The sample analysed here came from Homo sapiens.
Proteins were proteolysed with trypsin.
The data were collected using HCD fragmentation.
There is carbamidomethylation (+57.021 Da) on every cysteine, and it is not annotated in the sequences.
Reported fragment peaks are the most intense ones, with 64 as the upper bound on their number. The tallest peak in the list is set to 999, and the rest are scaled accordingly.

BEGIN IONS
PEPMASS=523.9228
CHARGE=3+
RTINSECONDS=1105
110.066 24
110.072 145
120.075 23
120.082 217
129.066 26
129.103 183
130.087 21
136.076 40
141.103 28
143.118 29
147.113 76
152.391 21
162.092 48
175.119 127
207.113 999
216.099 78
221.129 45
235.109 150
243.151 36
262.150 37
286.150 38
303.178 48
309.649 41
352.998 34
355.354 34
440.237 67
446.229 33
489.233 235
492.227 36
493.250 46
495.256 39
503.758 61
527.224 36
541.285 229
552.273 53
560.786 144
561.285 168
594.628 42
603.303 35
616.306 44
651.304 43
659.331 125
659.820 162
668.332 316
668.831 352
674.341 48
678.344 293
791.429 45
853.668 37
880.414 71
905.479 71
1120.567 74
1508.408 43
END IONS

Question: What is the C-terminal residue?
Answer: Arginine, R.

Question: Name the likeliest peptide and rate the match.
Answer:
#1 SFSQNTNLHTHQR | secure, 99%

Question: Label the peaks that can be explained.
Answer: y_1 = 175.12; y_2 = 303.18; y_3 = 440.24; y_4 = 541.29; y_5 = 678.34; y_6 = 791.43; y_7 = 905.48; y_9 = 1120.57; y_9 2+ = 560.79; y_11 2+ = 668.33; b_2 = 235.11; y_2-NH3 = 286.15; y_8-NH3 2+ = 495.26; y_9-NH3 2+ = 552.27; y_10-NH3 2+ = 616.31; y_11-H2O 2+ = 659.33; y_11-NH3 2+ = 659.82; a_2 = 207.11; SQ internal = 216.10; Imm-H = 110.07; Imm-F = 120.08; y_9 2+ isotope = 561.29; y_11 2+ isotope = 668.83

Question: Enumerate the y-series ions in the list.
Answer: y1, y2, y3, y4, y5, y6, y7, y9 and y11.

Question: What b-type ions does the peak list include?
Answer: b2.